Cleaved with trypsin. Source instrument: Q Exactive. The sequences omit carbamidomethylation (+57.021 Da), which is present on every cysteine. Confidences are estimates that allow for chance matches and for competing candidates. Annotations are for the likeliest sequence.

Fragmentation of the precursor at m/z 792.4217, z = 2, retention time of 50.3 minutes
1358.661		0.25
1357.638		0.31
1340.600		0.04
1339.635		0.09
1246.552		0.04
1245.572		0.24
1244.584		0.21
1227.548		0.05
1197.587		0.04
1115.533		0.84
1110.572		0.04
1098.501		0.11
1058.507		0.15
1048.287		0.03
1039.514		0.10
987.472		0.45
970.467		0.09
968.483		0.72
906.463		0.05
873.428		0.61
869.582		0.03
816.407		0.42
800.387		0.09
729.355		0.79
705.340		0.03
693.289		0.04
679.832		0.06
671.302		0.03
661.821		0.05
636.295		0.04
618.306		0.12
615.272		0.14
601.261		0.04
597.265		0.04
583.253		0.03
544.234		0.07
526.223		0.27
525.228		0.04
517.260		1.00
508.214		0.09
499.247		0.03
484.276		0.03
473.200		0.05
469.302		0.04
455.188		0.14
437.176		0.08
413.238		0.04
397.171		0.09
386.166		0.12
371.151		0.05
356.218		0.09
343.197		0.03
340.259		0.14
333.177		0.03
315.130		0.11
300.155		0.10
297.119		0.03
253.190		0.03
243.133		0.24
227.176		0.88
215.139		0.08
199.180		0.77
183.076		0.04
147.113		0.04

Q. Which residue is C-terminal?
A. Lysine [K].

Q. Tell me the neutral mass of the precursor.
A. 1582.829 Da; that is (m/z − 1.00728) times 2.

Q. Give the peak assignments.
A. y1 +K 147.113; y3 +GE 333.177; y5 +PS 517.260; y6 +T 618.306; y8 +PT 816.407; y9 +G 873.428; y10 +N 987.472; y11 +A 1058.507; y12 +G 1115.533; y13 +E 1244.584; y14 +L 1357.638; b2 +LI 227.176; b3 +L 340.259; b4 +E 469.302; y5-H2O 499.247; y12-NH3 1098.501; y13-NH3 1227.548; y14-H2O 1339.635; a2 199.180; internal-LE-CO 215.139; internal-LE 243.133; internal-LEG 300.155; internal-ILE 356.218; internal-ILEG 413.238

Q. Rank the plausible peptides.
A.
* LILEGANGPTTPSGEK [90%]

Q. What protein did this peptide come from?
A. Glutamate dehydrogenase (bb8, Q9VCN3), residues 379 to 394.